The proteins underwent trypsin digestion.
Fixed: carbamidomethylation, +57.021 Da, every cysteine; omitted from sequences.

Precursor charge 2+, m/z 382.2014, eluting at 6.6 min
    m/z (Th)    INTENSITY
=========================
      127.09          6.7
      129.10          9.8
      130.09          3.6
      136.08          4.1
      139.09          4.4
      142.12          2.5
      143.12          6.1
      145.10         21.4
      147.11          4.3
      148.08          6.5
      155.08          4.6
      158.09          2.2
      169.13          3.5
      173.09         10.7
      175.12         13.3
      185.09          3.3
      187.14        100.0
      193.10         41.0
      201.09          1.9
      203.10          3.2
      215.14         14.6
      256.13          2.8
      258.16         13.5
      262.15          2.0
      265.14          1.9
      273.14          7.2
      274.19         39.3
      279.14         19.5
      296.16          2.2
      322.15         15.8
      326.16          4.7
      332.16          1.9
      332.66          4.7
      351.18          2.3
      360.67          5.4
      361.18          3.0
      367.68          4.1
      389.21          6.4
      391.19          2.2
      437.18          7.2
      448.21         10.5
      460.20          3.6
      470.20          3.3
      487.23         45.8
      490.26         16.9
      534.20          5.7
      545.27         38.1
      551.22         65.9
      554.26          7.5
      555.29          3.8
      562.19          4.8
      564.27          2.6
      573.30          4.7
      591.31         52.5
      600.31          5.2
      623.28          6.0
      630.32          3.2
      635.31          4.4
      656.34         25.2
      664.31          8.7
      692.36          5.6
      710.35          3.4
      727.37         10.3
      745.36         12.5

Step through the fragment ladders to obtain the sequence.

Neutral precursor mass: 762.388 Da, from m/z 382.2014 at charge 2+.

Here is the y series, read from the C-terminus and starting from water plus a proton (19.018):
y1 175.12: +156.10 = R
y2 274.19: +99.07 = V
y3 389.21: +115.02 = D
y4 490.26: +101.05 = T
y5 591.31: +101.05 = T
y6 692.36: +101.05 = T
Spacing between the final y ion and MH+: 71.04 = A

The peptide matched here is ATTTDVR; its mass is calculated as 762.387 Da.

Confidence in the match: 0.99
Ions assigned: 591.31 = y5; 274.19 = y2; 145.10 = a2; 490.26 = y4; 175.12 = y1; 173.09 = b2; 389.21 = y3; 692.36 = y6; 573.30 = y5-H2O; 155.08 = b2-H2O; 256.13 = b3-H2O; 296.16 = y5++; 158.09 = y1-NH3